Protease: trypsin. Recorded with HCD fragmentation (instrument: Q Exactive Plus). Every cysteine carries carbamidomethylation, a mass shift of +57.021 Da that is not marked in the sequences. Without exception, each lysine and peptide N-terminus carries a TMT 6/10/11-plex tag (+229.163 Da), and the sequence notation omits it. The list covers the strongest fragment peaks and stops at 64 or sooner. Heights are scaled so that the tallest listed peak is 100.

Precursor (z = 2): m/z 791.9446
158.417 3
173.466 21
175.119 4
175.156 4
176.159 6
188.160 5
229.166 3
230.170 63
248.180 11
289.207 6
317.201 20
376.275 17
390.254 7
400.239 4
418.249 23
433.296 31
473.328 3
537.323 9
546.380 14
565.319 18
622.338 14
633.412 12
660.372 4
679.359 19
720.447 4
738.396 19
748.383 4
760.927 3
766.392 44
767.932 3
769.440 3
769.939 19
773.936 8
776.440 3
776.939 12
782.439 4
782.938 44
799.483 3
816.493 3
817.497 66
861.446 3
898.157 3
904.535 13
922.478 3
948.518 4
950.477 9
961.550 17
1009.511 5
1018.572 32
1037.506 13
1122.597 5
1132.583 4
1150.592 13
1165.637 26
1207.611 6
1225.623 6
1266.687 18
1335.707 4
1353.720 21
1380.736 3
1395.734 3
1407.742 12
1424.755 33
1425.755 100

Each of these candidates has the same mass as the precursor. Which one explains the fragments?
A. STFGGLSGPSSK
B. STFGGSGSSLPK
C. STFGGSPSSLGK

(C)
A count of matched b and y ions gives 12 for A, 15 for B and 21 for C.

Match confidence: confident
Peak labels: [(230.170, "whole tag"), (289.207, "a(1)"), (317.201, "b(1)"), (376.275, "y(1)"), (390.254, "a(2)"), (400.239, "b(2)-H2O"), (418.249, "b(2)"), (433.296, "y(2)"), (537.323, "a(3)"), (546.380, "y(3)"), (565.319, "b(3)"), (622.338, "b(4)"), (633.412, "y(4)"), (679.359, "b(5)"), (720.447, "y(5)"), (738.396, "a(6)"), (748.383, "b(6)-H2O"), (766.392, "b(6)"), (782.938, "prec-H2O++"), (799.483, "y(6)-H2O"), (817.497, "y(6)"), (904.535, "y(7)"), (922.478, "a(8)"), (950.477, "b(8)"), (961.550, "y(8)"), (1009.511, "a(9)"), (1018.572, "y(9)"), (1037.506, "b(9)"), (1122.597, "a(10)"), (1132.583, "b(10)-H2O"), (1150.592, "b(10)"), (1165.637, "y(10)"), (1207.611, "b(11)"), (1266.687, "y(11)")]